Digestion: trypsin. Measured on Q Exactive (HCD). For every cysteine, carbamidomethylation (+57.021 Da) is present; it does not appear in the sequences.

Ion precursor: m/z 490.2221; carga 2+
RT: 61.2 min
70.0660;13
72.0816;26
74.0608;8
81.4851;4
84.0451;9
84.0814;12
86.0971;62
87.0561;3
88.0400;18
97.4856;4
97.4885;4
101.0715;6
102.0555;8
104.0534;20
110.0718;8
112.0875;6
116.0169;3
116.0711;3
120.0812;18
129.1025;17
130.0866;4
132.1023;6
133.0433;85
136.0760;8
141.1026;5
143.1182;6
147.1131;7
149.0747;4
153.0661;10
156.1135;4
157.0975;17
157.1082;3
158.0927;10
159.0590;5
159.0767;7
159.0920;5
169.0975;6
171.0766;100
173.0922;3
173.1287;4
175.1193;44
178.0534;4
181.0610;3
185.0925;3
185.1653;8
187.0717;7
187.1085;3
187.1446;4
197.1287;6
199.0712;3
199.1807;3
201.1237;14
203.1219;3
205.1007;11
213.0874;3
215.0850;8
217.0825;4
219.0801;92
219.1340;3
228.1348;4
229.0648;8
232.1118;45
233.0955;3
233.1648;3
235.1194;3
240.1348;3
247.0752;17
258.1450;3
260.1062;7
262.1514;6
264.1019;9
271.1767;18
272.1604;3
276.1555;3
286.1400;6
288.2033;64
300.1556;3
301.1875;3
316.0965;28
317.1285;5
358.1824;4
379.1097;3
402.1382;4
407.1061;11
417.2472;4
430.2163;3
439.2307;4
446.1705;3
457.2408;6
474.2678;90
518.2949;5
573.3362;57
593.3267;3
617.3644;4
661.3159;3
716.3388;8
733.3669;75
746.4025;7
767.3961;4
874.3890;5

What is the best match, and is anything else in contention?
DMCVGELR (99%)

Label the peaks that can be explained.
175.12 y1
288.20 y2
417.25 y3
474.27 y4
573.34 y5
733.37 y6
247.08 b2
407.11 b3
157.11 y1-18
158.09 y1-17
271.18 y2-17
457.24 y4-17
716.34 y6-17
358.18 y6-18^2
229.06 b2-18
88.04 a1
219.08 a2
379.11 a3
129.10 int VG-28
157.10 int VG
159.08 int GE-28
187.07 int GE
232.11 int CV-28
260.11 int CV
286.14 int VGE
300.16 int GEL
317.13 int CVG
446.17 int CVGE
72.08 imm. V
84.05 imm. E-18
86.10 imm. L/I
102.06 imm. E
104.05 imm. M
112.09 imm. R-17
133.04 imm. C(cam)

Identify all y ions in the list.
y1, y2, y3, y4, y5 and y6.